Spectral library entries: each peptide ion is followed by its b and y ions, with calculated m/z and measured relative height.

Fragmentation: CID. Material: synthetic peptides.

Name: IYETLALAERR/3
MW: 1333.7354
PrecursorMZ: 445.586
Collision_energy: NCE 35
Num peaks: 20
166.11 4 y2++
175.12 2 y1
266.15 2 y4++
277.15 95 b2
331.22 8 y2
358.21 13 y6++
406.20 9 b3
414.76 10 y7++
460.26 1 y3
465.28 100 y8++
507.24 4 b4
529.80 999 y9++
580.82 1 b10++
611.33 500 y10++
620.33 2 b5
691.37 1 b6
715.42 1 y6
804.45 1 b7
875.49 1 b8
1004.53 1 b9

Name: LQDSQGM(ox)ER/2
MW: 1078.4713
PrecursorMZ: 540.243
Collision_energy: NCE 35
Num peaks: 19
175.12 62 y1
242.15 298 b2
304.16 52 y2
318.64 7 y5++
357.18 183 b3
362.16 19 y6++
419.67 50 y7++
444.21 188 b4
451.20 113 y3
483.70 323 y8++
508.22 887 y4
572.27 71 b5
629.29 52 b6
636.28 159 y5
723.31 267 y6
776.32 32 b7
838.34 999 y7
905.37 28 b8
966.39 13 y8

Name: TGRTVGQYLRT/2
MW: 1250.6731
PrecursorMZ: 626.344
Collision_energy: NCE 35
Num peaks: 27
258.15 3 b5++
276.17 12 y2
315.18 40 b3
350.69 3 b7++
369.20 3 y6++
389.25 15 y3
416.23 32 b4
418.73 12 y7++
432.22 14 b8++
469.26 3 y8++
488.76 18 b9++
515.29 23 b5
547.31 21 y9++
552.31 76 y4
566.81 362 b10++
572.32 21 b6
575.82 999 y10++
680.37 20 y5
700.37 65 b7
737.39 151 y6
836.46 102 y7
863.44 86 b8
937.51 131 y8
976.52 80 b9
1093.61 1 y9
1132.62 6 b10
1150.63 1 y10

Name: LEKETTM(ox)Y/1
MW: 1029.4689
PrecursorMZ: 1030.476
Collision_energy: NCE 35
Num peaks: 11
329.12 42 y2
371.23 57 b3
430.16 51 y3
500.27 191 b4
531.21 64 y4
601.32 145 b5
660.25 44 y5
702.37 636 b6
788.35 304 y6
849.40 999 b7
917.39 21 y7

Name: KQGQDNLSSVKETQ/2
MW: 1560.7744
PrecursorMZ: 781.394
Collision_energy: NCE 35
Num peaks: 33
248.12 56 y2
257.16 28 b2
314.18 28 b3
377.17 20 y3
436.22 7 b8++
442.24 21 b4
446.24 6 y8++
503.26 5 y9++
505.26 371 y4
529.27 13 b10++
557.27 358 b5
560.78 6 y10++
593.31 56 b11++
604.33 149 y5
653.32 32 y12++
657.84 449 b12++
671.31 63 b6
691.36 271 y6
708.36 999 b13++
717.35 291 y13++
784.39 24 b7
871.43 176 b8
891.48 50 y8
958.46 116 b9
1005.52 419 y9
1057.53 534 b10
1120.55 73 y10
1185.62 294 b11
1248.61 13 y11
1305.63 220 y12
1314.66 87 b12
1415.71 42 b13
1433.69 27 y13

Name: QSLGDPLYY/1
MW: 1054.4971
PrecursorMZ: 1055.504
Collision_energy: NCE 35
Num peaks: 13
329.18 12 b3
345.14 78 y2
386.20 2 b4
458.23 7 y3
501.23 88 b5
555.28 693 y4
598.28 7 b6
670.31 30 y5
711.37 256 b7
727.33 36 y6
840.41 115 y7
874.43 999 b8
927.45 16 y8

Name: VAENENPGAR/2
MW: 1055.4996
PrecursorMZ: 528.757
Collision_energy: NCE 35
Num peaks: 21
171.11 160 b2
175.12 190 y1
246.16 58 y2
300.16 119 b3
303.18 121 y3
322.16 62 y6++
379.18 34 y7++
400.23 999 y4
414.20 130 b4
443.70 442 y8++
479.22 302 y9++
514.27 606 y5
543.24 154 b5
643.32 236 y6
657.28 344 b6
754.34 45 b7
757.36 460 y7
811.36 22 b8
882.40 142 b9
886.40 345 y8
957.44 48 y9

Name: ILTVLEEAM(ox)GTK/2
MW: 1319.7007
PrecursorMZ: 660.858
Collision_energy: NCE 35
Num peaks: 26
227.18 56 b2
248.16 9 y2
305.18 94 y3
326.65 3 y6++
328.22 50 b3
391.17 1 y7++
427.29 82 b4
447.72 16 y8++
452.22 97 y4
497.25 4 y9++
523.25 117 y5
540.38 109 b5
547.77 105 y10++
604.32 17 y11++
652.30 999 y6
669.42 11 b6
781.34 389 y7
798.46 40 b7
869.50 36 b8
894.42 331 y8
993.49 115 y9
1016.53 82 b9
1073.55 19 b10
1094.54 272 y10
1174.60 175 b11
1207.62 8 y11

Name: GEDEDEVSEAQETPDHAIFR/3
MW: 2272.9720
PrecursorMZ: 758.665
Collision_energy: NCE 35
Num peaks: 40
218.14 2 y3++
302.10 47 b3
322.19 29 y2
379.70 9 y6++
428.23 67 y7++
431.14 52 b4
435.27 18 y3
478.75 93 y8++
506.31 31 y4
543.27 51 y9++
546.17 80 b5
607.30 77 y10++
642.82 147 y11++
643.37 158 y5
675.21 73 b6
707.34 230 y12++
750.86 288 y13++
774.28 105 b7
800.39 697 y14++
855.45 103 y7
861.31 52 b8
864.91 479 y15++
884.84 16 b16++
920.36 24 b17++
922.43 768 y16++
956.49 47 y8
976.90 27 b18++
986.95 320 y17++
990.35 39 b9
1044.46 999 y18++
1050.44 20 b19++
1061.39 34 b10
1085.54 44 y9
1189.45 16 b11
1213.60 7 y10
1284.63 5 y11
1318.49 12 b12
1413.68 3 y12
1419.54 7 b13
1631.62 1 b15

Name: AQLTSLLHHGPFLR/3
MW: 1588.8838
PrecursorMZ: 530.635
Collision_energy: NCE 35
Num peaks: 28
175.12 2 y1
200.10 131 b2
288.20 1 y2
295.18 5 y5++
313.19 56 b3
363.71 20 y6++
414.23 14 b4
432.24 14 y7++
432.75 2 b8++
435.27 4 y3
488.78 27 y8++
501.27 87 b5
501.28 87 b9++
532.32 1 y4
545.32 20 y9++
578.32 1 b11++
588.84 130 y10++
614.35 5 b6
639.36 533 y11++
695.90 999 y12++
708.39 3 b13++
726.40 16 y6
727.43 4 b7
759.93 3 y13++
863.46 5 y7
864.49 5 b8
976.55 1 y8
1001.55 1 b9